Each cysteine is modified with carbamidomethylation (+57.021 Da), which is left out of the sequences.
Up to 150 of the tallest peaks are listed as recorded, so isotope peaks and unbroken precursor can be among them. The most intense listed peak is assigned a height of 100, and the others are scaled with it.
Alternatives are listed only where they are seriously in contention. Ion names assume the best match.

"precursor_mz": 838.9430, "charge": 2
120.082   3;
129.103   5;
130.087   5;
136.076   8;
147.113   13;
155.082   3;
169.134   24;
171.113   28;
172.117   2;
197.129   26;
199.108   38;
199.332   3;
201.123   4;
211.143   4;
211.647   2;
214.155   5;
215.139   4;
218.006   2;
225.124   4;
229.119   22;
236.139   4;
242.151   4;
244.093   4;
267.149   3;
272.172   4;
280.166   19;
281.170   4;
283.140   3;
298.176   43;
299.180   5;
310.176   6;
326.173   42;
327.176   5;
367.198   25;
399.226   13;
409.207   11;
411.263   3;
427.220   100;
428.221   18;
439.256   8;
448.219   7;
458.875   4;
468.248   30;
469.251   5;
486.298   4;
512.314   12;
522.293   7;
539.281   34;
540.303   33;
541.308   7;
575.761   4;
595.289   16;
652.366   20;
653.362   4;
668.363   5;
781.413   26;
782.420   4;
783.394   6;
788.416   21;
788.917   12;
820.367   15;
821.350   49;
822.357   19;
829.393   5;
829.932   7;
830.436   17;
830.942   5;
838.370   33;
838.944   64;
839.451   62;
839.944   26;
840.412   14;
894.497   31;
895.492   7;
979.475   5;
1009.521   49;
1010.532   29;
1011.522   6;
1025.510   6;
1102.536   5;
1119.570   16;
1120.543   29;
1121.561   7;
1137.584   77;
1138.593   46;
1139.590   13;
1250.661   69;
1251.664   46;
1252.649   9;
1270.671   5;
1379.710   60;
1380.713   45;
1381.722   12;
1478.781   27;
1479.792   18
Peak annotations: 129.10 y(1)-H2O; 130.09 y(1)-NH3; 136.08 imm(Y); 147.11 y(1); 169.13 PV-CO internal; 171.11 a(2); 172.12 a(2) isotope; 197.13 PV internal; 199.11 b(2); 201.12 VE-CO internal; 214.16 IQ-CO internal; 229.12 VE internal; 242.15 IQ internal; 244.09 QD internal; 280.17 b(3)-H2O; 281.17 b(3)-H2O isotope; 298.18 b(3); 299.18 b(3) isotope; 310.18 y(2); 326.17 PVE internal; 327.18 PVE internal isotope; 367.20 y(3); 399.23 a(4); 409.21 b(4)-H2O; 427.22 b(4); 428.22 b(4) isotope; 439.26 PVEI internal; 468.25 y(4); 469.25 y(4) isotope; 522.29 b(5)-H2O; 539.28 y(5); 540.30 b(5); 541.31 b(5) isotope; 652.37 y(6); 668.36 b(6); 781.41 y(7); 782.42 y(7) isotope; 783.39 b(7); 788.42 y(14)²⁺; 788.92 y(14)²⁺ isotope; 829.93 p-H2O²⁺; 830.44 p-NH3²⁺; 830.94 p-NH3²⁺ isotope; 838.94 p²⁺; 839.45 p²⁺ isotope; 894.50 y(8); 1009.52 y(9); 1010.53 y(9) isotope; 1025.51 b(9); 1119.57 y(10)-H2O; 1120.54 y(10)-NH3; 1121.56 b(10)-NH3; 1137.58 y(10); 1138.59 y(10) isotope; 1139.59 y(10) 2nd isotope; 1250.66 y(11); 1251.66 y(11) isotope; 1379.71 y(12); 1380.71 y(12) isotope; 1381.72 y(12) 2nd isotope; 1478.78 y(13); 1479.79 y(13) isotope
Peptide: TPVEIQDLELATGYK
ID confidence: 99%
Monoisotopic mass: 1675.8669 Da; Intensity explained: 83%; Residues the ladder does not order: none

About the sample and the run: Sample from Homo sapiens. Fragmentation technique: HCD.